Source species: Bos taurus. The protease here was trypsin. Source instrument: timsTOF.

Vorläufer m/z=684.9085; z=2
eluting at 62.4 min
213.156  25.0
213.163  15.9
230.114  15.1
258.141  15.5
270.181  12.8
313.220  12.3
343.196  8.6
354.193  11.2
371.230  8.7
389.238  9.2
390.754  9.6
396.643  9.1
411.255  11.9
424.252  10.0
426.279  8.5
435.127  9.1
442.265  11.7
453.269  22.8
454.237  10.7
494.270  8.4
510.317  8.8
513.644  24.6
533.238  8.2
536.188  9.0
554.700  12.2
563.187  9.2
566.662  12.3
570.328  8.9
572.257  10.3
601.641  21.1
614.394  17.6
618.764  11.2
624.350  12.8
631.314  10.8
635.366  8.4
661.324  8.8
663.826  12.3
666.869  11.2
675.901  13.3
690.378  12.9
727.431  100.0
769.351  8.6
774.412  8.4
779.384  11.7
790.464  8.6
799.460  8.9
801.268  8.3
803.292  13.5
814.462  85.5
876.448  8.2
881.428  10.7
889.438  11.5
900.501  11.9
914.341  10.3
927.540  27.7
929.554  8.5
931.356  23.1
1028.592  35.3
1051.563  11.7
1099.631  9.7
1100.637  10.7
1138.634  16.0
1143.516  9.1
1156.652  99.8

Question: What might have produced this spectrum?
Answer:
* VLGATLSPELIQK (99%)

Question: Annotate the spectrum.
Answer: 727.431 y6, 1156.652 y11, 814.462 y7, 1028.592 y9, 927.540 y8, 213.156 b2, 453.269 internal PELI, 1138.634 y11-H2O, 258.141 y2-NH3, 230.114 internal GAT, 675.901 prec-H2O++, 270.181 b3, 442.265 b5, 1100.637 y10 isotope, 424.252 b5-H2O, 1099.631 y10, 371.230 y3-NH3, 343.196 internal LGAT, 635.366 y12++

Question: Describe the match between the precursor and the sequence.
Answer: The error is 0.0 ppm, given a calculated m/z of 684.9085.

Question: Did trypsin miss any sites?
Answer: Zero.

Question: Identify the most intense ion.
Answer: m/z 727.431 represents y6, namely the last 6 residues (PELIQK), charge 1+.

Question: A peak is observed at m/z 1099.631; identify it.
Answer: m/z 1099.631 = y10; the last 10 residues (ATLSPELIQK), charge 1+.